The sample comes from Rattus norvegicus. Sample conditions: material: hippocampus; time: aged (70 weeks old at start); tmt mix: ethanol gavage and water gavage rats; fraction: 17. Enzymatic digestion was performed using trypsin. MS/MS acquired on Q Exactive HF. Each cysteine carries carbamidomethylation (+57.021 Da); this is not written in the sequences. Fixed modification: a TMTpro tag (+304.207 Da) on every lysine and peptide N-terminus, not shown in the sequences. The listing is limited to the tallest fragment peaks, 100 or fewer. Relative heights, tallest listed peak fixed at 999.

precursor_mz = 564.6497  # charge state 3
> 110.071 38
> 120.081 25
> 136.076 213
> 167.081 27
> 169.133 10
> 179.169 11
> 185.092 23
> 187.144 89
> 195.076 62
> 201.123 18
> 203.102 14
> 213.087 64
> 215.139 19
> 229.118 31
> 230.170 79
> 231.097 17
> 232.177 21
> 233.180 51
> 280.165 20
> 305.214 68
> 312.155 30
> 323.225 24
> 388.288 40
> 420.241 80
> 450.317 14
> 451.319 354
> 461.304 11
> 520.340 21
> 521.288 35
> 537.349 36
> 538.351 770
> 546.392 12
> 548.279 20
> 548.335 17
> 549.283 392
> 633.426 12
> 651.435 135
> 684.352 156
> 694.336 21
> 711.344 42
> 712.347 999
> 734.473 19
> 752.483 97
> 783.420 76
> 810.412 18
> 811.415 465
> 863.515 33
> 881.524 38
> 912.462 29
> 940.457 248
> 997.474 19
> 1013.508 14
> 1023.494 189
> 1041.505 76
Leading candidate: DEYVETLSK [0.99]
Modifications: only the fixed ones
Elemental formula: C63[13C]14H124N12[15N]4O25
Error: -0.1 ppm
Share of listed intensity explained: 88%
Backbone bonds with an ion: 8 of 8
Measured neutral mass: 1690.927 Da
Residues whose order the peaks leave open: none
Annotated peaks:
mz,ion
712.35,b(3)
538.35,y(2)
811.42,b(4)
549.28,b(2)
451.32,y(1)
940.46,b(5)
136.08,imm. Y
1023.49,b(6)-H2O
684.35,a(3)
651.44,y(3)
752.48,y(4)
187.14,internal TL-CO
420.24,b(1)
1041.51,b(6)
783.42,a(4)
305.21,whole tag
213.09,internal ET-H2O
881.52,y(5)
521.29,a(2)
863.52,y(5)-H2O
229.12,internal VE
912.46,a(5)
694.34,b(3)-H2O
520.34,y(2)-H2O
215.14,internal TL
734.47,y(4)-H2O
201.12,internal LS
231.10,internal ET
1013.51,a(6)
203.10,internal ET-CO
633.43,y(3)-H2O